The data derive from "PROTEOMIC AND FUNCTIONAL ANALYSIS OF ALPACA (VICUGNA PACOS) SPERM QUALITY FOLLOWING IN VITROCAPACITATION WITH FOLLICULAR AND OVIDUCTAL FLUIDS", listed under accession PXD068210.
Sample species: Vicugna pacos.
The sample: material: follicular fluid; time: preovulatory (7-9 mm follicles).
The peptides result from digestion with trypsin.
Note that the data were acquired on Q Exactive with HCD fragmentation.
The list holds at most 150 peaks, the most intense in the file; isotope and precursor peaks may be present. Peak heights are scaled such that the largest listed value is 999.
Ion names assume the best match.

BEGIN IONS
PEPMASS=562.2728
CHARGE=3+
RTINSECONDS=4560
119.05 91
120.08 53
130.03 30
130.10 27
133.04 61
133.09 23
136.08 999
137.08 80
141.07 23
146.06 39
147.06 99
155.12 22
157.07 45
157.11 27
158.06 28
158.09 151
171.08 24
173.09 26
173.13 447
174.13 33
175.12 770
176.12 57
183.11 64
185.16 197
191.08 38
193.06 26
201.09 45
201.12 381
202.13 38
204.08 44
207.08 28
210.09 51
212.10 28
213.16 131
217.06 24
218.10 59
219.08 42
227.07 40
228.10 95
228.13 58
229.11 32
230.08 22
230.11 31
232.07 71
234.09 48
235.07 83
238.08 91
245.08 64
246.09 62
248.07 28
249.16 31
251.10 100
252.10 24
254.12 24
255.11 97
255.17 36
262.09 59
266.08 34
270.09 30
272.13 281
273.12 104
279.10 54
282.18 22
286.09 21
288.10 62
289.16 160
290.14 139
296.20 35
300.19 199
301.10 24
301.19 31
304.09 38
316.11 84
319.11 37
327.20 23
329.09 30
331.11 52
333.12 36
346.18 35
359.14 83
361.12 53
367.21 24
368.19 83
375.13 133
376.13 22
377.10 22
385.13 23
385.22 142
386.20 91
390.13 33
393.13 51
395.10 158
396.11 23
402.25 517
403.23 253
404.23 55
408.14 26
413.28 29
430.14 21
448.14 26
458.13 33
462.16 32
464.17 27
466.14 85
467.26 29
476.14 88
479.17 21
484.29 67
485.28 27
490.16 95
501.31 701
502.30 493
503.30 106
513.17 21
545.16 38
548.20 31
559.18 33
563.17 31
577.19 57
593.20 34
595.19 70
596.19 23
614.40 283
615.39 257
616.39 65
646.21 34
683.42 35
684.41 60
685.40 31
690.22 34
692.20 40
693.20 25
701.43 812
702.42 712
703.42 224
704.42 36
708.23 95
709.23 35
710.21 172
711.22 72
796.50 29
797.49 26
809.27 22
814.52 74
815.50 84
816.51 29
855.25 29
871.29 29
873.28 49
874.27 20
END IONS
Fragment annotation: y1+ at 175.12, y2+ at 289.16, y3+ at 402.25, y4+ at 501.31, y5+ at 614.40, y6+ at 701.43, y7+ at 814.52, b2+ at 219.08, b3+ at 393.13, b5+ at 593.20, b6+ at 708.23, b7+ at 871.29, y1-H2O+ at 157.11, y1-NH3+ at 158.09, y2-NH3+ at 272.13, y3-NH3+ at 385.22, y4-NH3+ at 484.29, y6-H2O+ at 683.42, y6-NH3+ at 684.41, y7-H2O+ at 796.50, y7-NH3+ at 797.49, b6-H2O+ at 690.22, a2+ at 191.08, AE-CO internal at 173.09, LS-CO internal at 173.13, LS-H2O internal at 183.11, LV-CO internal at 185.16, AE internal at 201.09, LS internal at 201.12, LV internal at 213.16, C[Propionamide]A-CO internal at 218.10, ED-H2O internal at 227.07, LN internal at 228.13, SC[Propionamide]-CO internal at 234.09, ED internal at 245.08, C[Propionamide]A internal at 246.09, DY-CO internal at 251.10, SC[Propionamide] internal at 262.09, DY internal at 279.10, SLV-H2O internal at 282.18, SLV internal at 300.19, AED internal at 316.11, VLN internal at 327.20, SC[Propionamide]A internal at 333.12, EDY-H2O internal at 390.13, EDY internal at 408.14, LSLV internal at 413.28, SC[Propionamide]AE internal at 462.16, C[Propionamide]AED internal at 490.16, imm(Y) at 136.08, imm(Y) 13C at 137.08, LS-CO internal 13C at 174.13, y1+ 13C at 176.12, LS internal 13C at 202.13, SLV internal 13C at 301.19, b6+ 13C at 709.23
Leading candidate: MSC[Propionamide]AEDYLSLVLNR 75%
Observed mass: 1683.797 Da